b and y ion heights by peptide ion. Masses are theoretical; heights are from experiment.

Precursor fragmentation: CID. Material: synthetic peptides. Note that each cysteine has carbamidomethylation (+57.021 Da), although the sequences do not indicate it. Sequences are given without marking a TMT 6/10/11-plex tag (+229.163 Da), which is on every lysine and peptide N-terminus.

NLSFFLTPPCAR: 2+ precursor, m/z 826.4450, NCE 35
* 246.1561 -> 1 y2
* 344.2131 -> 40 b1
* 406.1867 -> 2 y3
* 457.2972 -> 32 b2
* 503.2395 -> 29 y4
* 544.3292 -> 42 b3
* 598.3000 -> 1 y10^2+
* 600.2922 -> 100 y5
* 691.3976 -> 32 b4
* 701.3399 -> 36 y6
* 814.4240 -> 14 y7
* 838.4661 -> 33 b5
* 951.5501 -> 40 b6
* 961.4924 -> 21 y8
* 1052.5978 -> 55 b7
* 1108.5608 -> 13 y9
* 1195.5929 -> 17 y10
* 1308.6769 -> 4 y11
* 1406.7340 -> 2 b10
* 1477.7711 -> 3 b11

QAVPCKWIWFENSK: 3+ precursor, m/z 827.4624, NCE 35
* 358.2288 -> 17 b1
* 376.2757 -> 23 y1
* 427.2345 -> 5 y5^2+
* 429.2659 -> 26 b2
* 463.3078 -> 7 y2
* 520.2742 -> 1 y6^2+
* 528.3343 -> 36 b3
* 571.8414 -> 14 b6^2+
* 576.8162 -> 2 y7^2+
* 577.3507 -> 14 y3
* 625.3871 -> 2 b4
* 664.8811 -> 44 b7^2+
* 669.8558 -> 2 y8^2+
* 706.3933 -> 13 y4
* 721.4232 -> 72 b8^2+
* 785.4177 -> 9 b5
* 814.4628 -> 23 b9^2+
* 848.4848 -> 9 y9^2+
* 853.4617 -> 26 y5
* 887.9970 -> 15 b10^2+
* 928.5001 -> 6 y10^2+
* 952.5183 -> 21 b11^2+
* 977.0265 -> 100 y11^2+
* 1009.5397 -> 12 b12^2+
* 1026.5607 -> 19 y12^2+
* 1039.5410 -> 54 y6
* 1053.0558 -> 8 b13^2+
* 1062.0792 -> 28 y13^2+
* 1142.6757 -> 2 b6
* 1152.6251 -> 16 y7
* 1338.7043 -> 5 y8
* 1441.8390 -> 2 b8

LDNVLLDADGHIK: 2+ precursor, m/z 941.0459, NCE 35
* 343.2543 -> 8 b1
* 376.2757 -> 26 y1
* 458.2812 -> 37 b2
* 489.3598 -> 31 y2
* 572.3242 -> 22 b3
* 626.4187 -> 10 y3
* 671.3926 -> 25 b4
* 683.4402 -> 100 y4
* 696.8697 -> 6 b11^2+
* 712.4089 -> 3 y11^2+
* 753.4117 -> 4 b12^2+
* 769.9224 -> 8 y12^2+
* 784.4766 -> 32 b5
* 798.4671 -> 8 y5
* 869.5042 -> 78 y6
* 897.5607 -> 26 b6
* 984.5312 -> 27 y7
* 1012.5876 -> 79 b7
* 1083.6248 -> 8 b8
* 1097.6152 -> 21 y8
* 1198.6517 -> 84 b9
* 1210.6993 -> 21 y9
* 1255.6731 -> 8 b10
* 1309.7677 -> 5 y10
* 1392.7321 -> 13 b11
* 1423.8107 -> 25 y11
* 1505.8162 -> 12 b12
* 1538.8376 -> 7 y12

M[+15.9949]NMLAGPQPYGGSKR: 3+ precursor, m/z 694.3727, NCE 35
* 497.2876 -> 2 y7^2+
* 609.8433 -> 2 y9^2+
* 673.8726 -> 100 y11^2+
* 863.4316 -> 1 b6
* 993.5679 -> 2 y7

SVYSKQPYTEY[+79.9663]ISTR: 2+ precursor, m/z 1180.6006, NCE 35
* 363.1987 -> 4 y3
* 416.2707 -> 7 b2
* 476.2827 -> 3 y4
* 579.3340 -> 12 b3
* 666.3660 -> 6 b4
* 706.4030 -> 2 b8^2+
* 719.3124 -> 15 y5
* 756.9268 -> 2 b9^2+
* 821.4481 -> 4 b10^2+
* 847.9213 -> 3 y11^2+
* 848.3550 -> 6 y6
* 891.4373 -> 4 y12^2+
* 942.9629 -> 4 b11^2+
* 949.4026 -> 16 y7
* 972.9689 -> 11 y13^2+
* 999.5049 -> 6 b12^2+
* 1022.5031 -> 15 y14^2+
* 1023.6239 -> 34 b5
* 1093.5448 -> 12 b14^2+
* 1112.4659 -> 10 y8
* 1151.6825 -> 100 b6
* 1209.5188 -> 87 y9
* 1248.7352 -> 1 b7
* 1411.7986 -> 12 b8
* 1512.8462 -> 5 b9
* 1641.8888 -> 15 b10
* 1694.8352 -> 3 y11
* 1781.8672 -> 7 y12
* 1884.9185 -> 3 b11
* 1944.9305 -> 5 y13
* 1998.0026 -> 3 b12

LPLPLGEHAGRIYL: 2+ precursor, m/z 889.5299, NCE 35
* 343.2543 -> 31 b1
* 440.3070 -> 4 b2
* 508.2696 -> 1 y9^2+
* 543.8291 -> 1 b8^2+
* 553.3911 -> 14 b3
* 564.3504 -> 1 y4
* 579.3477 -> 2 b9^2+
* 607.8584 -> 3 b10^2+
* 613.3380 -> 19 y11^2+
* 621.3719 -> 4 y5
* 669.8801 -> 2 y12^2+
* 685.9089 -> 21 b11^2+
* 692.4090 -> 6 y6
* 718.4064 -> 16 y13^2+
* 742.4510 -> 8 b12^2+
* 763.5280 -> 5 b5
* 820.5494 -> 3 b6
* 823.9826 -> 29 b13^2+
* 829.4679 -> 22 y7
* 949.5920 -> 12 b7
* 958.5105 -> 2 y8
* 1015.5320 -> 9 y9
* 1086.6509 -> 4 b8
* 1128.6160 -> 2 y10
* 1157.6880 -> 2 b9
* 1214.7095 -> 1 b10
* 1225.6688 -> 38 y11
* 1338.7528 -> 3 y12
* 1435.8057 -> 100 y13

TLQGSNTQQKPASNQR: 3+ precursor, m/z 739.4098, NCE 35
* 303.1775 -> 4 y2
* 331.2179 -> 12 b1
* 417.2205 -> 4 y3
* 444.3019 -> 12 b2
* 504.2525 -> 8 y4
* 515.3038 -> 12 y7^2+
* 572.3605 -> 20 b3
* 575.2896 -> 4 y5
* 579.3331 -> 8 y8^2+
* 629.3820 -> 8 b4
* 643.3624 -> 8 y9^2+
* 672.3423 -> 92 y6
* 693.8862 -> 16 y10^2+
* 716.4140 -> 12 b5
* 750.9077 -> 16 y11^2+
* 772.9435 -> 100 b10^2+
* 794.4236 -> 8 y12^2+
* 821.4698 -> 4 b11^2+
* 822.9344 -> 36 y13^2+
* 830.4570 -> 16 b6
* 856.9884 -> 8 b12^2+
* 886.9637 -> 28 y14^2+
* 900.5045 -> 8 b13^2+
* 931.5046 -> 8 b7
* 943.5057 -> 48 y15^2+
* 957.5259 -> 16 b14^2+
* 1021.5552 -> 48 b15^2+
* 1029.6002 -> 96 y7
* 1059.5632 -> 8 b8
* 1157.6588 -> 8 y8
* 1187.6218 -> 12 b9

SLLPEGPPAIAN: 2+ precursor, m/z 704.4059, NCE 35
* 317.1819 -> 3 y3
* 430.2863 -> 5 b2
* 485.2718 -> 1 y5
* 543.3704 -> 100 b3
* 582.3246 -> 13 y6
* 639.3461 -> 16 y7
* 640.4232 -> 8 b4
* 769.4657 -> 15 b5
* 826.4872 -> 14 b6
* 865.4414 -> 87 y9
* 923.5400 -> 1 b7
* 978.5255 -> 5 y10
* 1091.6095 -> 10 y11
* 1204.7139 -> 13 b10
* 1275.7510 -> 1 b11

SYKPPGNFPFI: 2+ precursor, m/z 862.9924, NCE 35
* 279.1703 -> 2 y2
* 317.2022 -> 2 b1
* 376.2231 -> 11 y3
* 480.2656 -> 4 b2
* 516.3181 -> 1 b5^2+
* 523.2915 -> 6 y4
* 544.8289 -> 5 b6^2+
* 601.8503 -> 64 b7^2+
* 675.3845 -> 100 b8^2+
* 704.8950 -> 1 y10^2+
* 723.9109 -> 18 b9^2+
* 791.4086 -> 6 y7
* 797.4451 -> 61 b10^2+
* 837.5234 -> 68 b3
* 888.4614 -> 58 y8
* 934.5762 -> 3 b4
* 1088.6505 -> 4 b6
* 1202.6934 -> 15 b7
* 1245.7194 -> 4 y9
* 1349.7618 -> 30 b8
* 1408.7826 -> 2 y10

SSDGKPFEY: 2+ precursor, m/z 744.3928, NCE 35
* 317.2022 -> 5 b1
* 404.2343 -> 4 b2
* 458.1922 -> 1 y3
* 467.2739 -> 29 b5^2+
* 515.8003 -> 3 b6^2+
* 519.2612 -> 100 b3
* 555.2449 -> 6 y4
* 589.3345 -> 24 b7^2+
* 653.8558 -> 56 b8^2+
* 912.5028 -> 2 y5
* 933.5406 -> 15 b5
* 969.5243 -> 90 y6
* 1084.5513 -> 3 y7
* 1171.5833 -> 6 y8

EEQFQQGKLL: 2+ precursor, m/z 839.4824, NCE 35
* 359.2128 -> 13 b1
* 488.2554 -> 19 b2
* 602.4438 -> 6 y3
* 616.3140 -> 17 b3
* 659.4653 -> 23 y4
* 660.3797 -> 4 y9^2+
* 717.3931 -> 100 b8^2+
* 763.3824 -> 15 b4
* 773.9351 -> 75 b9^2+
* 787.5239 -> 13 y5
* 891.4410 -> 15 b5
* 915.5825 -> 13 y6
* 1019.4995 -> 15 b6
* 1062.6509 -> 17 y7
* 1076.5210 -> 6 b7
* 1190.7095 -> 13 y8
* 1319.7521 -> 12 y9

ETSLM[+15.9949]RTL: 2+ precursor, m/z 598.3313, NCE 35
* 359.2128 -> 44 b1
* 389.2507 -> 11 y3
* 460.2605 -> 33 b2
* 482.2602 -> 100 b6^2+
* 532.7840 -> 89 b7^2+
* 536.2861 -> 11 y4
* 547.2925 -> 22 b3
* 660.3766 -> 33 b4
* 807.4120 -> 22 b5
* 837.4499 -> 33 y7